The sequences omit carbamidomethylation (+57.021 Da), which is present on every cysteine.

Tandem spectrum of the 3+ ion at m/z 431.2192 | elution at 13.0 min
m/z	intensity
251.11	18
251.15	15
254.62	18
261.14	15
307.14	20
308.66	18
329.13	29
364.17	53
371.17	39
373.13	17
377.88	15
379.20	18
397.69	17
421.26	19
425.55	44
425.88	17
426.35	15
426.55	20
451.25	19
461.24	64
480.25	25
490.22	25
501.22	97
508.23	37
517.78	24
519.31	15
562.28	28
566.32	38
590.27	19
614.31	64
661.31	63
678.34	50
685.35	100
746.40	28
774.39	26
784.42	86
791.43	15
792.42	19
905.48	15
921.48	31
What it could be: {"CPIHVALHGCK": 0.99}
Modified residues: only the fixed ones | Molecular formula: C55H90N18O14S2 | Intensity explained: 65% | Bond coverage: 9 of 10 | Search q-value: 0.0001 | Neutral mass: 1290.636 Da
Fragment annotation: 685.35 y6, 501.22 y4, 784.42 y7, 461.24 y8²⁺, 614.31 y5, 364.17 y3, 678.34 b6, 425.55 parent-NH3³⁺, 371.17 b3, 566.32 y10²⁺, 508.23 b4, 921.48 y8, 490.22 b4-H2O, 517.78 y9²⁺, 307.14 y2, 421.26 internal-IHVA, 251.11 y4²⁺, 254.62 b4²⁺, 791.43 b7

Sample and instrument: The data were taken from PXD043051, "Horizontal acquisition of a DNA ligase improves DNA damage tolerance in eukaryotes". Origin (species): Adineta vaga. The sample: material: whole animal soluble protein extract. The peptides result from digestion with trypsin. Instrument: timsTOF Pro.